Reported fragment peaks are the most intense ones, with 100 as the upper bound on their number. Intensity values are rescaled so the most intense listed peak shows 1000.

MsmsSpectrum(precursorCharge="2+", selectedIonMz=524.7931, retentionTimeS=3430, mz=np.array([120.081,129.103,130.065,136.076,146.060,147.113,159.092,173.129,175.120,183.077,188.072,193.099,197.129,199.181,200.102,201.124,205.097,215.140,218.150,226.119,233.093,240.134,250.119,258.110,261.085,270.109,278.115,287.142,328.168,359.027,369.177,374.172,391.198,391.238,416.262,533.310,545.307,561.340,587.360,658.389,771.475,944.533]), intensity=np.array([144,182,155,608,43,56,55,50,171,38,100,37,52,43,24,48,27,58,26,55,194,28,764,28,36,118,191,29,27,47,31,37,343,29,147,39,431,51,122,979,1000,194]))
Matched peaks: y1 +R = 175.120; y3 +QL = 416.262; y4 +E = 545.307; y5 +I = 658.389; y6 +L = 771.475; b2 +NY = 278.115; b3 +L = 391.198; b2-NH3 = 261.085; b3-NH3 = 374.172; a2 = 250.119; internal EQ = 258.110; Imm-Y = 136.076
Best hit: NYLIEQLR (confidence 99%)
Modifications: none; Mass error: +0.3 ppm; Matched intensity: 69%; Neutral mass: 1047.572 Da; Order taken from the database: N1-Y2, Q6-L7

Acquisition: Proteolytic enzyme: trypsin. MS instrument: Q Exactive | fragmentation: HCD.